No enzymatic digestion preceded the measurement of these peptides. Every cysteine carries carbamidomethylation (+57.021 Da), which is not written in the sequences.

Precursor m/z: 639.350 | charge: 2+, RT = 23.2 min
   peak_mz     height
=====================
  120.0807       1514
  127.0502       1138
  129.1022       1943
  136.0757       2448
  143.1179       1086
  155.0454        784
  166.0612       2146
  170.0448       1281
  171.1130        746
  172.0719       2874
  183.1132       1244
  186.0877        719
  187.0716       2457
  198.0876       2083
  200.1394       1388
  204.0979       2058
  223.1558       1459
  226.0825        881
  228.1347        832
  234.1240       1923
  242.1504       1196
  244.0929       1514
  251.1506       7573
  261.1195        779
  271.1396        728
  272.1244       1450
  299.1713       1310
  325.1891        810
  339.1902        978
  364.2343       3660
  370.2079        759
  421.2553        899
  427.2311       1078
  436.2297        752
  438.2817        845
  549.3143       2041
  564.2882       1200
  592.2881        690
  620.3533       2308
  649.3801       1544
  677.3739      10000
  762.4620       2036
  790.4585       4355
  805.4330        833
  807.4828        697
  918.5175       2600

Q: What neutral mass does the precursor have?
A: Neutral mass: 1276.685 Da; formula: (m/z − 1.00728) × 2.

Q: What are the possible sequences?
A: IHIGQAGIQVGNA, 0.99

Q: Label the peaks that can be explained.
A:
int. IG-CO 143.1179
int. IG 171.1130
int. GN 172.0719
y2-H2O 186.0877
y2-NH3 187.0716
int. QV-CO 200.1394
y2 204.0979
a2 223.1558
int. QV 228.1347
int. IQ 242.1504
y3-NH3 244.0929
b2 251.1506
y3 261.1195
int. VGN 271.1396
int. IGQ 299.1713
b7(2+) 339.1902
b3 364.2343
int. IGQA 370.2079
b4 421.2553
int. HIGQ 436.2297
b5 549.3143
b6 620.3533
a7 649.3801
b7 677.3739
a8 762.4620
b8 790.4585
b9 918.5175

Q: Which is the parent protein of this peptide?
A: Tubulin alpha chain (11415454, G7JFB0, Medicago truncatula), residues 7 to 19 (not unique: other genes encoding it, 1).

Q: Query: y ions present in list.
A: y2 and y3.

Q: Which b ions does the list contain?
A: b2, b3, b4, b5, b6, b7, b8 and b9.

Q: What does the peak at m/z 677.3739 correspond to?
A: It is b7 at m/z 677.3739: the first 7 residues (IHIGQAG), charge 1+.